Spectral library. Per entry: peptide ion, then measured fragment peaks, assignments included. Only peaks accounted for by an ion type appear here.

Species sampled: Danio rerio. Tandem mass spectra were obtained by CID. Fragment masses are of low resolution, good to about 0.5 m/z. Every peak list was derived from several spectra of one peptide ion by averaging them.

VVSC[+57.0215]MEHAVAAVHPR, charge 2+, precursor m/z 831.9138
409.00	44	y3
579.20	33	y5
650.40	100	y6
651.40	24	y6 iso1
706.20	17	b6
732.80	36	y13^2
749.40	55	y7
750.40	30	y7 iso1
822.80	48	precursor-18^2
843.40	31	b7
896.40	23	b8-18
914.20	28	b8
957.60	37	y9
1013.40	28	b9
1014.40	23	b9 iso1
1066.40	16	b10-18
1084.40	17	b10
1086.40	17	y10
1254.60	39	b12
1255.60	22	b12 iso1
1391.60	29	b13
1392.60	19	b13 iso1
P(correct): 0.99

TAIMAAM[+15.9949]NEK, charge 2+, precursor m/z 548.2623
173.00	15	b2
286.20	30	b3
372.20	12	y3-18
389.20	9	a4
390.20	19	y3
417.20	14	b4
462.40	53	y8^2
488.40	20	b5
489.40	6	b5 iso1
497.80	11	y9^2
537.40	29	y4
539.40	36	precursor-18^2
541.40	25	b6-18
559.40	11	b6
608.40	49	y5
609.40	22	y5 iso1
679.40	100	y6
680.40	23	y6 iso1
688.40	8	b7-18
706.40	11	b7
803.40	6	b8-17
810.40	87	y7
811.40	28	y7 iso1
923.40	22	y8
924.40	9	y8 iso1
949.40	7	b9
P(correct): 0.99